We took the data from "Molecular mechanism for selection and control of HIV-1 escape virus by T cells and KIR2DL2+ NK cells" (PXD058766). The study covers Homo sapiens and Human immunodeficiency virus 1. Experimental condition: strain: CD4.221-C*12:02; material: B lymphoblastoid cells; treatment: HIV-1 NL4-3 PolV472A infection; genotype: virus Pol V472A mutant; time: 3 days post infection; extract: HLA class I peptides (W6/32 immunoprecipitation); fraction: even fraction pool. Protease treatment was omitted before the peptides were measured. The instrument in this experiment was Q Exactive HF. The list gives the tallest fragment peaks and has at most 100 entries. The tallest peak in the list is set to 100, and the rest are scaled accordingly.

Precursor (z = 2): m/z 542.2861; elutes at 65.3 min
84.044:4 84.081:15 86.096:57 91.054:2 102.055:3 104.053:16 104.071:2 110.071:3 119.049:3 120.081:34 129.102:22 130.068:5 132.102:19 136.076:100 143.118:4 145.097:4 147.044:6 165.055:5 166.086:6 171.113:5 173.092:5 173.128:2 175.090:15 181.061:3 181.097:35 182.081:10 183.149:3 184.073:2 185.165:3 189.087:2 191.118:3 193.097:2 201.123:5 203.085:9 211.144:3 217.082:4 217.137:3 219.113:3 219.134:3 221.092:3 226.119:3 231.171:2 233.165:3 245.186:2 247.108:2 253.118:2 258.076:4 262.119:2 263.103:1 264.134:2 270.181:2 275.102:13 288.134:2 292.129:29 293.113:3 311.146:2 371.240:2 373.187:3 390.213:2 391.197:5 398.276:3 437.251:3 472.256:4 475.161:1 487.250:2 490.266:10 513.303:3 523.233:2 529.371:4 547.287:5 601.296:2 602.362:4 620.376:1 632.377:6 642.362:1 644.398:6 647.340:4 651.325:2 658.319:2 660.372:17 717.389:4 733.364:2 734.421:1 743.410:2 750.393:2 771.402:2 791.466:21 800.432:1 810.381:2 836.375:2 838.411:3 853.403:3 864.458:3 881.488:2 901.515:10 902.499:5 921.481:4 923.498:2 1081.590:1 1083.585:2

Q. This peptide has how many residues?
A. 9 residues in total.

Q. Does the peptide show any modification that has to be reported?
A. No, none.

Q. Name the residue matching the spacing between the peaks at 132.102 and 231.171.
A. Here the gap is 99.069, a match for valine (V) with its residue mass of 99.068.

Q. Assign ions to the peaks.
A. 132.102 [y(1) +L]; 231.171 [y(2) +V]; 620.376 [y(5) +KFN]; 734.421 [y(6) +N]; 881.488 [y(7) +F]; 203.085 [b(2) +MA]; 853.403 [b(7)]; 717.389 [y(6)-17]; 864.458 [y(7)-17]; 288.134 [b(5)-17^2+]; 836.375 [b(7)-17]; 175.090 [a(2)]; 390.213 [int(FNK)]; 84.081 [Imm-K-17]; 86.096 [Imm-L/I]; 104.053 [Imm-M]; 120.081 [Imm-F]

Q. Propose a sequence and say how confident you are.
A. MAFNKFNVL
Match confidence: high, 99%
Apparently also in the isolation window: YQFDKVGIL (2+), giving 245.186 [y(2)]; 292.129 [b(2)]; 529.371 [y(5)]; 644.398 [y(6)]; 791.466 [y(7)]; 838.411 [b(7)]